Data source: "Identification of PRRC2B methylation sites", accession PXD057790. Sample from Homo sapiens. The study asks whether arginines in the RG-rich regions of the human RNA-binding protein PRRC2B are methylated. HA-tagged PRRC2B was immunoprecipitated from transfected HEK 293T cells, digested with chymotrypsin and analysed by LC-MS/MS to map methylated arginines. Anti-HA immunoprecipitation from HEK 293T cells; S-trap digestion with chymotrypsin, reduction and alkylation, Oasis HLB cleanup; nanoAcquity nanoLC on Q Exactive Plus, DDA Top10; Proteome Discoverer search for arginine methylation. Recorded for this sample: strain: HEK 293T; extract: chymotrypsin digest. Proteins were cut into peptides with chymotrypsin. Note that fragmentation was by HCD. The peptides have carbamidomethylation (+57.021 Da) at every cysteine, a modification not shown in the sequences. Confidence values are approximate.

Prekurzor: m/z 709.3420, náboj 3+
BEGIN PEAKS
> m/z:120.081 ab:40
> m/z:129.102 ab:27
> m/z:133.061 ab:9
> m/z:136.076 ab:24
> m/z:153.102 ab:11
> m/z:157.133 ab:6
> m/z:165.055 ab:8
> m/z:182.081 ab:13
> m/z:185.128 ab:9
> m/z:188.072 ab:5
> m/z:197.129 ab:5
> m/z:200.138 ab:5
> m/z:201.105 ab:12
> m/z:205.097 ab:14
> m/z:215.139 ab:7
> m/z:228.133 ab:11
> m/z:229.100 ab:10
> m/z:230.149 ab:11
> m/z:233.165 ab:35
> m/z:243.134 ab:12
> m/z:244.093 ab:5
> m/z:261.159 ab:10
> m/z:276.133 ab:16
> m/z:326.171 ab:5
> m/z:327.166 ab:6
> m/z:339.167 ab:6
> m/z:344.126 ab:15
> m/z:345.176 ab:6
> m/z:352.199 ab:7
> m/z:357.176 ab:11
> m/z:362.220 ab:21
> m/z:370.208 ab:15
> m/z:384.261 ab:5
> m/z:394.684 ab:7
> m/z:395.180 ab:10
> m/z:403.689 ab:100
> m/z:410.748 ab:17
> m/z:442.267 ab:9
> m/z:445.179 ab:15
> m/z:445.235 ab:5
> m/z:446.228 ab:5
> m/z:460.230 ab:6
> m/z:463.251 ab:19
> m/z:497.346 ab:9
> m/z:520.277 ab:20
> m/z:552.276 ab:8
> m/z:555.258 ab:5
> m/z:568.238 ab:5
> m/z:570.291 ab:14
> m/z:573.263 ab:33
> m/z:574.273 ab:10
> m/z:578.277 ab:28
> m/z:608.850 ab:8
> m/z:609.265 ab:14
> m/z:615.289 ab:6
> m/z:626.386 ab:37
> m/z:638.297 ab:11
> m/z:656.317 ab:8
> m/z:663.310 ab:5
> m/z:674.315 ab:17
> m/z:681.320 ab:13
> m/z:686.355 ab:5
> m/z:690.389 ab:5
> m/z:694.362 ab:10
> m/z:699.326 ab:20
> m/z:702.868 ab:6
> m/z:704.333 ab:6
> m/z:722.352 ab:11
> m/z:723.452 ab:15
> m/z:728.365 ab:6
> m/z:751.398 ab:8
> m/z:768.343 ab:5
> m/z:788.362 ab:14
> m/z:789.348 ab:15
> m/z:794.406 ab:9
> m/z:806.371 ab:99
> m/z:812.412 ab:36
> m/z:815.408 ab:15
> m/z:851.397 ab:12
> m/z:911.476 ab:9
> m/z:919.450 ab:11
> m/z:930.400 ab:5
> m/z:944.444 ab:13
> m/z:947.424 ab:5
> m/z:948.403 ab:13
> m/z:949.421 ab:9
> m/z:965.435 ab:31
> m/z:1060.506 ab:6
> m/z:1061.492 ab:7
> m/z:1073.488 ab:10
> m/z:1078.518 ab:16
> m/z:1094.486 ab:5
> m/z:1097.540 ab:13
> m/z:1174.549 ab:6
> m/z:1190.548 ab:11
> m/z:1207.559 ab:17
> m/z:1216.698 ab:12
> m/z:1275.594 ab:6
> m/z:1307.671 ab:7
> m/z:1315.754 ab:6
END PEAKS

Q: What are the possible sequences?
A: FGAFGEIENIELPMDTKTN
Reliability: high, 99%

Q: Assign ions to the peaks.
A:
ion	m/z
imm. F	120.081
y1	133.061
int. NI-CO	200.138
int. PM-CO	201.105
b2	205.097
int. EI-CO	215.139
int. NI	228.133
int. PM	229.100
int. TK	230.149
int. EI	243.134
int. EN	244.093
b3	276.133
int. IEN-H2O	339.167
int. PMD	344.126
y3-NH3	345.176
int. IEN	357.176
y7-H2O++	394.684
y7++	403.689
y4-NH3	446.228
y8++	460.230
y4	463.251
y5	578.277
b6	609.265
int. PMDTKT	674.315
b7-H2O	704.333
b7	722.352
y7-H2O	788.362
y7-NH3	789.348
y7	806.371
b8	851.397
y8	919.450
b9-H2O	947.424
b9-NH3	948.403
b9	965.435
b10-H2O	1060.506
b10-NH3	1061.492
b10	1078.518
b11	1207.559

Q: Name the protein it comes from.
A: Heterogeneous nuclear ribonucleoprotein D-like (HNRNPDL, O14979), residues 253 to 271.

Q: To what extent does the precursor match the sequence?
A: Expected m/z 709.3419; deviation +0.2 ppm.